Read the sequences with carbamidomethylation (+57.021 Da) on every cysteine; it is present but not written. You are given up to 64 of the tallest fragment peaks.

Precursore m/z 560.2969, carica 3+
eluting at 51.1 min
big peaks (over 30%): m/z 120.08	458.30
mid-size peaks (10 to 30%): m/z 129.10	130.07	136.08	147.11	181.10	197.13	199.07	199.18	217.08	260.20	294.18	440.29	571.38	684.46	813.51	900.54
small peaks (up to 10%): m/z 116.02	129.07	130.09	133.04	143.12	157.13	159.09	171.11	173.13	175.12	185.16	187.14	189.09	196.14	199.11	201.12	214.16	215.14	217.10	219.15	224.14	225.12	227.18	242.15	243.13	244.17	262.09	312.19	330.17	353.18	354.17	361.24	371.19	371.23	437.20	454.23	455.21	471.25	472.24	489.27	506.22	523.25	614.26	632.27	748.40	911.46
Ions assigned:
147.11 y1
260.20 y2
361.24 y3
458.30 y4
571.38 y5
684.46 y6
813.51 y7
900.54 y8
242.15 b2
371.19 b3
472.24 b4
632.27 b5
129.10 y1-H2O
130.09 y1-NH3
440.29 y4-H2O
224.14 b2-H2O
225.12 b2-NH3
353.18 b3-H2O
354.17 b3-NH3
454.23 b4-H2O
455.21 b4-NH3
614.26 b5-H2O
214.16 a2
171.11 internal-PT-CO
181.10 internal-PT-H2O
187.14 internal-TL-CO
189.09 internal-SE-CO
197.13 internal-TL-H2O
199.07 internal-SE-H2O
199.11 internal-PT
199.18 internal-LL-CO
215.14 internal-TL
217.08 internal-SE
227.18 internal-LL
243.13 internal-IE
262.09 internal-TC
294.18 internal-LPT-H2O
312.19 internal-LPT
330.17 internal-SEL
120.08 Imm-F
133.04 Imm-C(cam)
Peptide call: QIETCFSELLPTLK 99%
Mods: only the fixed ones | Elemental formula: C75H123N17O24S | Bond coverage: 12 of 13 | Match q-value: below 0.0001 | From protein: Adenosylmethionine-8-amino-7-oxononanoate aminotransferase (bioA, B6ESC8) | Residues the ladder does not order: Q1-I2

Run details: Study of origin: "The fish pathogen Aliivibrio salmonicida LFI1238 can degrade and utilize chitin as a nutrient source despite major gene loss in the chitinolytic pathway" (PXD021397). Source organism: Aliivibrio salmonicida LFI1238. The sample: strain: LFI1238; medium: minimal medium with 1% beta-chitin as sole carbon source; time: mid-exponential phase. The digest was prepared with trypsin. Measured on Q Exactive (HCD).